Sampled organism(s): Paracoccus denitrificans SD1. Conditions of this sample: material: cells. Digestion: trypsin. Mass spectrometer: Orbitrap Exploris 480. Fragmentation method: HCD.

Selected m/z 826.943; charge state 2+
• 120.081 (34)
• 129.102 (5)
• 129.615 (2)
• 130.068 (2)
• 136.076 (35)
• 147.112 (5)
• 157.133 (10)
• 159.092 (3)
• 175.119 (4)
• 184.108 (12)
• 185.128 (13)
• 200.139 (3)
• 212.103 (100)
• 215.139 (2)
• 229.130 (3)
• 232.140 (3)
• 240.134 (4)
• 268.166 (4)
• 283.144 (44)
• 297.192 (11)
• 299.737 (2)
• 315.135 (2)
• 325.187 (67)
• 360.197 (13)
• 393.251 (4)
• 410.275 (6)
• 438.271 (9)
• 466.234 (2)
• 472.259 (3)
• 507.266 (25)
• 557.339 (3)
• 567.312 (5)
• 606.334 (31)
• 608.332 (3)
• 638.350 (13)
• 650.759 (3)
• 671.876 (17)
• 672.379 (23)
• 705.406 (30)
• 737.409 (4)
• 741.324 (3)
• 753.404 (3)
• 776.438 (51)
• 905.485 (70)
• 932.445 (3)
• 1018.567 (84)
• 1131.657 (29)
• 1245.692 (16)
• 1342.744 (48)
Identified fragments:
y1	175.119
y2	232.140
y4	360.197
y5	507.266
y6	606.334
y7	705.406
y8	776.438
y9	905.485
y10	1018.567
y11	1131.657
y12	1245.692
y13	1342.744
y13^2	671.876
y14^2	753.404
a2	283.144
PN-CO internal	184.108
PN internal	212.103
PNI internal	325.187
PNIL internal	438.271
PNILE internal	567.312
PNILEA internal	638.350
imm F	120.081
imm Y	136.076
y13^2 M+1	672.379
Proposed peptide: FYPNILEAVVFGAGR [confident]
Chemical formula: C79H117N19O20
Calculated monoisotopic mass: 1651.8722 Da
Explained intensity: 88%
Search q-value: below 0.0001
Protein match: AMP-dependent synthetase and ligase (Pden_0048, A1AY21)
Organism: Paracoccus denitrificans